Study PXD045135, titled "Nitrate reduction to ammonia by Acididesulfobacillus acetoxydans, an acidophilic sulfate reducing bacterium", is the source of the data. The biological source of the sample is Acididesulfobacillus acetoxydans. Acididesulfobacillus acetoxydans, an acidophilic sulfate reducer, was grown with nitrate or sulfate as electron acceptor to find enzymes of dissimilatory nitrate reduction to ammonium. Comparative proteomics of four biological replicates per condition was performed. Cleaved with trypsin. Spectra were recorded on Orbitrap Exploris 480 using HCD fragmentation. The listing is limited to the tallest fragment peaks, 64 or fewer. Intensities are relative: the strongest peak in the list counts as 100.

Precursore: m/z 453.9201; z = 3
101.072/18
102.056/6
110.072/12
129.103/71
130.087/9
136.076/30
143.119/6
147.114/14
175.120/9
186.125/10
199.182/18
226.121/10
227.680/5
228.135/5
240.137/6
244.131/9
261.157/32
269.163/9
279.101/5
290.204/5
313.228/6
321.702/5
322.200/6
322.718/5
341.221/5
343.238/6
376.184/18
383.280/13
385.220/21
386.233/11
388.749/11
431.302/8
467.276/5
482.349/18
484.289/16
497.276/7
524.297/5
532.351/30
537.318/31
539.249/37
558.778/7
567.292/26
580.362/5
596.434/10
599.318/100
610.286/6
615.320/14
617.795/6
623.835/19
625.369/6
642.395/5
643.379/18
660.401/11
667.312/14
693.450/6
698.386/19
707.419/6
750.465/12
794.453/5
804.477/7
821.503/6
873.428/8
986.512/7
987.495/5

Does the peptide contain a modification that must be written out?
No, nothing to report.

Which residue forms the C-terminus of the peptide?
K (lysine).

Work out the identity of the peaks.
147.11 is y1 | 261.16 is y2 | 376.18 is y3 | 539.25 is y4 | 610.29 is y5 | 667.31 is y6 | 567.29 is y10²⁺ | 623.84 is y11²⁺ | 383.28 is b3 | 482.35 is b4 | 290.20 is b5²⁺ | 693.45 is b6 | 750.47 is b7 | 821.50 is b8 | 129.10 is y1-H2O | 130.09 is y1-NH3 | 244.13 is y2-NH3 | 558.78 is y10-NH3²⁺ | 615.32 is y11-NH3²⁺ | 804.48 is b8-NH3 | 199.18 is a2 | 467.28 is int. RVPN | 136.08 is Y immonium

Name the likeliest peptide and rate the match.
{"LIRVPNGAYDNK": "99%"}
Probably mixed in: RIDVDVQTGKVK [z=3] - 385.22 is b3 | 431.30 is y4 | 484.29 is b4 | 532.35 is y5 | 599.32 is b5 | 698.39 is b6